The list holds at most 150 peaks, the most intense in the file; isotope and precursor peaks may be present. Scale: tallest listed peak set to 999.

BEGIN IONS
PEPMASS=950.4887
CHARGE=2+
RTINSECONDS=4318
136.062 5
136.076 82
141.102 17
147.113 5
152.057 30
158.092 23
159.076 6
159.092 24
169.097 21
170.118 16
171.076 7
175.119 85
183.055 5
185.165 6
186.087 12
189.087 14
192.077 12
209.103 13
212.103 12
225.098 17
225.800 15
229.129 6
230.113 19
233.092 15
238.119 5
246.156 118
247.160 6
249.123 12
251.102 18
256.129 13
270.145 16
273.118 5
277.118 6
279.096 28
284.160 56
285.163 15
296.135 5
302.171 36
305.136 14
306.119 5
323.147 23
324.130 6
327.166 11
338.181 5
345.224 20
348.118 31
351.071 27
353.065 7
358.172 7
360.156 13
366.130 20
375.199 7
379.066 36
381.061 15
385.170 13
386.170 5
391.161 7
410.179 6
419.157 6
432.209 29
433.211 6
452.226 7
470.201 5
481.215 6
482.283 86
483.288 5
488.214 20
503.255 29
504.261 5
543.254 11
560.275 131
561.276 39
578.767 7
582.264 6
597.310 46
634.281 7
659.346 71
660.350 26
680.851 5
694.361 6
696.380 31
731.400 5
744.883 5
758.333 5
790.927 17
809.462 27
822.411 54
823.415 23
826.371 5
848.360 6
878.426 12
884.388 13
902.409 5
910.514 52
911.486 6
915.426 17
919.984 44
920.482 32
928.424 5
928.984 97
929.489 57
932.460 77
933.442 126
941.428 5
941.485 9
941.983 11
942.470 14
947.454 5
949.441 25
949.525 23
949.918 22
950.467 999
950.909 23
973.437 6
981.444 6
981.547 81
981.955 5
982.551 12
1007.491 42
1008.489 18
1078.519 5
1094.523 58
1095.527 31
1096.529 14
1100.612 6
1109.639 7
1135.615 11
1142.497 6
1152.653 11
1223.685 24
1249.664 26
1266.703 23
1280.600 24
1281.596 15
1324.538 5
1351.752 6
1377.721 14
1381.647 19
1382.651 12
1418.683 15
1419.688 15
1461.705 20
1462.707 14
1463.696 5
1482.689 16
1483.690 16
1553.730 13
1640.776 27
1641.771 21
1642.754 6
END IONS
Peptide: EFTQQNK[+43.0058]ATLVDHGIR, good
Modifications: carbamylation on K7; Calculated monoisotopic mass: 1898.9599 Da; Matched intensity: 16%; Protein's organism: Homo sapiens; Observed mass: 1898.963 Da; Residues the ladder does not order: E1-F2, T3-Q5, G14-I15
Identified fragments: y4+ 482.28, y1+ 175.12, y9+ 981.55, y8+ 910.51, y5+ 597.31, y6+ 696.38, y7+ 809.46, y11-NH3+ 1249.66, y1-NH3+ 158.09, b4-H2O+ 488.21, y3+ 345.22, b12+ iso1 1419.69, b12+ 1418.68, y12-NH3+ 1377.72, b3-H2O+ 360.16, a2+ 249.12, y9+ iso1 982.55, y10+ 1152.65, prec-H2O++ iso1 941.98, y10-NH3+ 1135.62, prec-H2O++ 941.49, b5+ 634.28, int TQQ 358.17, b2+ 277.12, b8-NH3+ 973.44, y4+ iso1 483.29

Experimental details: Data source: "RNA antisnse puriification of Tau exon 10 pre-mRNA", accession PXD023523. The sample originates from Homo sapiens. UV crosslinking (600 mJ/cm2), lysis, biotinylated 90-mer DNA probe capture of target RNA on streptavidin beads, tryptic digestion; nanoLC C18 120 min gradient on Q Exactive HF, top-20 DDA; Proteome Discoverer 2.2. Recorded for this sample: strain: SH-SY5Y; material: cells; genotype: stably expressing Tau minigene; treatment: Tau minigene pre-mRNA probe pull-down; extract: RNA antisense purification after UV crosslinking. Proteins were digested with trypsin. Data were collected with HCD fragmentation on Q Exactive HF.